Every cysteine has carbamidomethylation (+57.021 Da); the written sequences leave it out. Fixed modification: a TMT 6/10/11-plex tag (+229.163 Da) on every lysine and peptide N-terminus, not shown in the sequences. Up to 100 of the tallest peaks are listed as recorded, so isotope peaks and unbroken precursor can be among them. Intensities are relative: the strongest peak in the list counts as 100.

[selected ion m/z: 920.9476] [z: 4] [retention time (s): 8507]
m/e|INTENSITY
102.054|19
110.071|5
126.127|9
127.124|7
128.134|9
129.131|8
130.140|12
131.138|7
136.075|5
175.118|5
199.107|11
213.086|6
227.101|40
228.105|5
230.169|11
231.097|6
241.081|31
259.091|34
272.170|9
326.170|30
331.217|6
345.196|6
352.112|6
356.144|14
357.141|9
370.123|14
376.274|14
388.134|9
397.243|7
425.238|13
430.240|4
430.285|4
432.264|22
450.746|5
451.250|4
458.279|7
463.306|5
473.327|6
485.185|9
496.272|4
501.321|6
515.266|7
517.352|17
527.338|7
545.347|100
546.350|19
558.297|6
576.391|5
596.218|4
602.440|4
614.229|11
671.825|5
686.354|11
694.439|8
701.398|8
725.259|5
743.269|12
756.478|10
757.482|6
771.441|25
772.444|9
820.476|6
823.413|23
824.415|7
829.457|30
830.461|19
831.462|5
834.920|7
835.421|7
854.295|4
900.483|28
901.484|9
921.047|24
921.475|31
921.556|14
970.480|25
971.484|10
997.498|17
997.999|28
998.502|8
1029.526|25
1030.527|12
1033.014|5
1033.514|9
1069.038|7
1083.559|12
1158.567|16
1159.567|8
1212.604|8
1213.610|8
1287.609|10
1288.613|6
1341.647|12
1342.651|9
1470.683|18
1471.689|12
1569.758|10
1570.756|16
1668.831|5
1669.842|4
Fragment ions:
- 102.054: Imm-E
- 110.071: Imm-H
- 126.127: reporter ion
- 127.124: reporter ion
- 128.134: reporter ion
- 129.131: reporter ion
- 130.140: reporter ion
- 131.138: reporter ion
- 175.118: y1+
- 199.107: internal-TP
- 227.101: internal-PE
- 228.105: internal-PE isotope
- 230.169: whole tag
- 231.097: internal-EE-CO
- 241.081: internal-EE-H2O
- 259.091: internal-EE
- 272.170: y2+
- 326.170: internal-PEV
- 331.217: b1+
- 356.144: internal-PEE
- 370.123: internal-EEE-H2O
- 388.134: internal-EEE
- 425.238: internal-PEVV
- 430.240: y4+
- 432.264: b2+
- 485.185: internal-PEEE
- 517.352: a3+
- 527.338: b3-H2O+
- 545.347: b3+
- 546.350: b3+ isotope
- 558.297: y5+
- 614.229: internal-PEEEE
- 686.354: y6+
- 743.269: internal-PEEEEE
- 771.441: b5+
- 772.444: b5+ isotope
- 823.413: y7+
- 824.415: y7+ isotope
- 834.920: y14++
- 835.421: y14++ isotope
- 900.483: b6+
- 901.484: b6+ isotope
- 970.480: y8+
- 971.484: y8+ isotope
- 997.498: y17++
- 997.999: y17++ isotope
- 998.502: y17++ 2nd isotope
- 1029.526: b7+
- 1030.527: b7+ isotope
- 1033.014: y18++
- 1033.514: y18++ isotope
- 1083.559: y9+
- 1158.567: b8+
- 1159.567: b8+ isotope
- 1212.604: y10+
- 1213.610: y10+ isotope
- 1287.609: b9+
- 1288.613: b9+ isotope
- 1341.647: y11+
- 1342.651: y11+ isotope
- 1470.683: y12+
- 1471.689: y12+ isotope
- 1569.758: y13+
- 1570.756: y13+ isotope
- 1668.831: y14+
- 1669.842: y14+ isotope
First choice: TTIPEEEEEEEAAPEVVVEEEIFHQQGTPR, 0.99
Modified residues: only the fixed ones; Formula: C156[13C]4H247N38[15N]O60; Precursor error: +0.9 ppm; Cleavages seen: 23 of 29; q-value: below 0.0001; Protein: Lamin B1 (LMNB1, A0ABI7YMP2); Taxon: Felis catus; Neutral mass: 3679.761 Da; Residues the ladder does not order: P4-E5, E10-A12, P14-V16, G27-T28

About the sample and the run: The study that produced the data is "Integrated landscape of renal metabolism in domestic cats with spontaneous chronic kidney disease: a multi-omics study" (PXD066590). The origin of the sample is Felis catus. Recorded for this sample: material: kidney cortex. The peptides result from digestion with trypsin. Recorded on Orbitrap Fusion Lumos.